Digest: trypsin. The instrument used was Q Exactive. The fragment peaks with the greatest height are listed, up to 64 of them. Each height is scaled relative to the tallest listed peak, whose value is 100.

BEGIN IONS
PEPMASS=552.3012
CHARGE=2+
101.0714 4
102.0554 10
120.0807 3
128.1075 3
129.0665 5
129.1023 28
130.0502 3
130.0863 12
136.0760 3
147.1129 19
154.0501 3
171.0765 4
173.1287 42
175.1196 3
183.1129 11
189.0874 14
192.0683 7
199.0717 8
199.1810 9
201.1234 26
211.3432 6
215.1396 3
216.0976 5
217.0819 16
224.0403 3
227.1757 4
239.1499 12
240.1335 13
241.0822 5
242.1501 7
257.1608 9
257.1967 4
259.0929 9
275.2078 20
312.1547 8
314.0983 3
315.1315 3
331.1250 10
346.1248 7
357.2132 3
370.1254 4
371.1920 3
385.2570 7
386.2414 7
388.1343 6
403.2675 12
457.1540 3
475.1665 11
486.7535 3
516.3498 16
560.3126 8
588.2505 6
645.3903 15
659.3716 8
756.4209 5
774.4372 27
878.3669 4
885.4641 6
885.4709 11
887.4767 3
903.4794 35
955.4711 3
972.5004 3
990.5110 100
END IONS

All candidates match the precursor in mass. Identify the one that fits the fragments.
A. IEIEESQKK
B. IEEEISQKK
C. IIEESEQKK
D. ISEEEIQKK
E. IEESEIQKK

The peptide is ISEEEIQKK (D). Series b and y, matched ions: 4 for A, 4 for B, 5 for C, 10 for D and 7 for E.

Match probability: 99%
Matched peaks: 990.5110 -> y8; 173.1287 -> a2; 903.4794 -> y7; 129.1023 -> y1-H2O; 774.4372 -> y6; 201.1234 -> b2; 275.2078 -> y2; 147.1129 -> y1; 217.0819 -> int(SE); 516.3498 -> y4; 645.3903 -> y5; 189.0874 -> int(SE-CO); 130.0863 -> y1-NH3; 403.2675 -> y3; 475.1665 -> int(SEEE); 183.1129 -> b2-H2O; 885.4709 -> y7-H2O; 102.0554 -> Imm-E; 257.1608 -> int(QK); 259.0929 -> int(EE); 199.0717 -> int(SE-H2O); 312.1547 -> b3-H2O; 386.2414 -> y3-NH3; 385.2570 -> y3-H2O; 346.1248 -> int(SEE); 242.1501 -> int(IQ); 588.2505 -> b5; 388.1343 -> int(EEE); 756.4209 -> y6-H2O; 241.0822 -> int(EE-H2O); 257.1967 -> y2-H2O; 370.1254 -> int(EEE-H2O); 101.0714 -> Imm-Q; 972.5004 -> y8-H2O; 486.7535 -> y8-H2O++; 371.1920 -> int(EIQ)